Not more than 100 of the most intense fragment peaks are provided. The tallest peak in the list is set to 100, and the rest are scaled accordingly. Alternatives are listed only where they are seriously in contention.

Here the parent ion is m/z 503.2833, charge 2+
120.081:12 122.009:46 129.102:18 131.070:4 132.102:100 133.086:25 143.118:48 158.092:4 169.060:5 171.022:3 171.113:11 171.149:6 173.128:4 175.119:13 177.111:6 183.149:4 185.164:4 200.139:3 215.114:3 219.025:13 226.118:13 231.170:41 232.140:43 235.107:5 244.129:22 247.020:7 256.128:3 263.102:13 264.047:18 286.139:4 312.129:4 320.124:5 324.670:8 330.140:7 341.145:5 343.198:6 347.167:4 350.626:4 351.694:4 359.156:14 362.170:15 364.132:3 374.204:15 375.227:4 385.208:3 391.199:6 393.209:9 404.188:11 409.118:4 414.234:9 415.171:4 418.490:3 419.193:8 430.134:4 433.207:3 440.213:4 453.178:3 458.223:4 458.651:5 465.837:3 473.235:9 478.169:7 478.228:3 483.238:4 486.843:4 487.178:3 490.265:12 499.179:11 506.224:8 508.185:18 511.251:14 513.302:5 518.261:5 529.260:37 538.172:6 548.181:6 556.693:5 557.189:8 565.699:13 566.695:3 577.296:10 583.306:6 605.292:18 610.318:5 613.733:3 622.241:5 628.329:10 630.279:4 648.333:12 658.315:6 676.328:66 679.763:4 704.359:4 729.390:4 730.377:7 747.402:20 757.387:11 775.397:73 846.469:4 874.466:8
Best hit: GIDKDFVVL (confident)
Chemical formula: C47H76N10O14
Monoisotopic mass: 1004.5542 Da
Precursor error: -2.2 ppm
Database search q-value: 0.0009
Neutral mass: 1004.552 Da
Assignments:
m/z 132.102: y1
m/z 775.397: b7
m/z 676.328: b6
m/z 143.118: a2
m/z 231.170: y2
m/z 529.260: b5
m/z 747.402: a7
m/z 362.170: DFV internal
m/z 511.251: b5-H2O
m/z 359.156: DKD internal
m/z 120.081: immonium F
m/z 648.333: a6
m/z 490.265: KDFV internal
m/z 171.113: b2
m/z 757.387: b7-H2O
m/z 414.234: b4
m/z 506.224: DKDF internal
m/z 874.466: b8
m/z 658.315: b6-H2O
m/z 391.199: KDF internal
m/z 846.469: a8
m/z 286.139: b3
m/z 256.128: b5-H2O++

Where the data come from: The sample was taken from Marchantia polymorpha. Enzymatic digestion was performed using trypsin. Instrument: Orbitrap Exploris 480, HCD.